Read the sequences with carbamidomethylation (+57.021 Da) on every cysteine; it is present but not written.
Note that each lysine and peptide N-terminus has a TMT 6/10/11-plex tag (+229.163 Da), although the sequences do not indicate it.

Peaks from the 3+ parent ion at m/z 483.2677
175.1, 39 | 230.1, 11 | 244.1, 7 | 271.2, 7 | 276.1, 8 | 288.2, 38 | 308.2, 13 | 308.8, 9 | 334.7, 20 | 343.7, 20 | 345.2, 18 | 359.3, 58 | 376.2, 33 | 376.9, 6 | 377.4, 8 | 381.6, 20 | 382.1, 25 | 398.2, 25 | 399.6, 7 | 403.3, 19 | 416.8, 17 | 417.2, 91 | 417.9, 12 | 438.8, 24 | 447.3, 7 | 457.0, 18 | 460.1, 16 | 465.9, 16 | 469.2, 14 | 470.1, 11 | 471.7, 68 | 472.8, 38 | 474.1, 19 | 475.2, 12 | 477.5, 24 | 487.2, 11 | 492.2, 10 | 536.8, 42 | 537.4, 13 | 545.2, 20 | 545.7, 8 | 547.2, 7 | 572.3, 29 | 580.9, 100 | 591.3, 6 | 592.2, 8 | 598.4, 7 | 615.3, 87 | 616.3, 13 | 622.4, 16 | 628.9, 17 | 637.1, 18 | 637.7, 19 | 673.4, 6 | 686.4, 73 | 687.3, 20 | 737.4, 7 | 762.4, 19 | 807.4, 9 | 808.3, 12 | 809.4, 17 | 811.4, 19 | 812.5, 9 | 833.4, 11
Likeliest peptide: PASSNFQQAIR
Probability: 99%
Modifications: only the fixed ones
Molecular formula: C60[13C]4H103N18[15N]O19
Monoisotopic mass: 1446.7782 Da
Mass error: +2.1 ppm
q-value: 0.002
Observed mass: 1446.781 Da
Stretches of unproven order: P1-A2
Explained peaks:
175.1	y1
244.1	y4++
271.2	y2-NH3
288.2	y2
308.2	y5++
334.7	b5-H2O++
343.7	b5++
359.3	y3
398.2	b2
417.2	b6++
438.8	y7++
477.5	parent-H2O+++
487.2	y4
545.2	b8++
572.3	b4
580.9	b9++
598.4	y5-NH3
615.3	y5
616.3	y5 isotope
686.4	b5
687.3	b5 isotope
762.4	y6
833.4	b6

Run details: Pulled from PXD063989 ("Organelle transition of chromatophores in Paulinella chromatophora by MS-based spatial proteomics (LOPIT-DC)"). The sample comes from Paulinella chromatophora. Recorded for this sample: material: cells; channels: 10 differential centrifugation fractions plus whole cell lysate. Enzymatic digestion was performed using trypsin. The peptide ions were fragmented by CID; the mass spectrometer was Orbitrap Fusion Lumos. The fragment scans are low resolution (about ±0.5 m/z).